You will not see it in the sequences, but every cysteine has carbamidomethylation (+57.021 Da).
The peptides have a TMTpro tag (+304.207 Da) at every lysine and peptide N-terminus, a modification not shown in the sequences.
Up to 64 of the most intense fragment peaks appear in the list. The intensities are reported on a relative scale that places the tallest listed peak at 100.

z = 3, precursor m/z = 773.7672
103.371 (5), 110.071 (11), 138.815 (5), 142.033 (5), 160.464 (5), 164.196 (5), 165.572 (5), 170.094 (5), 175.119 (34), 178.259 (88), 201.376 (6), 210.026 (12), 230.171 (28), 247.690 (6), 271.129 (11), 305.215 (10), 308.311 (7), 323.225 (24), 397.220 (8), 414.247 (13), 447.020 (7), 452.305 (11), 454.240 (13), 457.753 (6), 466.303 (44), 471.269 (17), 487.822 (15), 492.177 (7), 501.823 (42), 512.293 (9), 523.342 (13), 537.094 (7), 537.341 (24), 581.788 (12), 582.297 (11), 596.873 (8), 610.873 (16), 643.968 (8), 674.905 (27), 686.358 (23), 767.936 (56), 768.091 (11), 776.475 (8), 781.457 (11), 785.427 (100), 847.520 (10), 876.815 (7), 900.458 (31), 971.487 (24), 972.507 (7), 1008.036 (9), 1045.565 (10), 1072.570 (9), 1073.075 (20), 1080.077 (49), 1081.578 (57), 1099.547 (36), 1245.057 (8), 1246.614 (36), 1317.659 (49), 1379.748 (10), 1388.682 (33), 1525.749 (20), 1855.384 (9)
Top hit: GKHAAFQADVSQGPAAR [high, 99%]
Chemical formula: C89[13C]14H165N27[15N]4O29
Calculated monoisotopic mass: 2318.2741 Da
Explained intensity: 57%
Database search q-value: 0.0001
Neutral mass: 2318.280 Da
Order not fixed by the main ion series: G1-K2, S11-Q12, P14-A16
Interpreted peaks: 110.07: imm(H); 175.12: y1; 305.22: intact tag; 397.22: y4-NH3; 414.25: y4; 454.24: y5-NH3; 466.30: b3 2+; 471.27: y5; 501.82: b4 2+; 537.34: b5 2+; 582.30: y6-NH3; 610.87: b6 2+; 674.91: b7 2+; 686.36: y7; 767.94: b9 2+; 768.09: precursor-NH3 3+; 785.43: y8; 900.46: y9; 971.49: y10; 1073.08: b16 2+; 1099.55: y11; 1246.61: y12; 1317.66: y13; 1388.68: y14; 1525.75: y15

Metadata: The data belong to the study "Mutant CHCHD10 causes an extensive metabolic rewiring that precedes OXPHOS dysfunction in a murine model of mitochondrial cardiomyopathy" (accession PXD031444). organism=Mus musculus. Protein cleavage by trypsin. Precursors were fragmented using HCD; instrument: Orbitrap Fusion Lumos.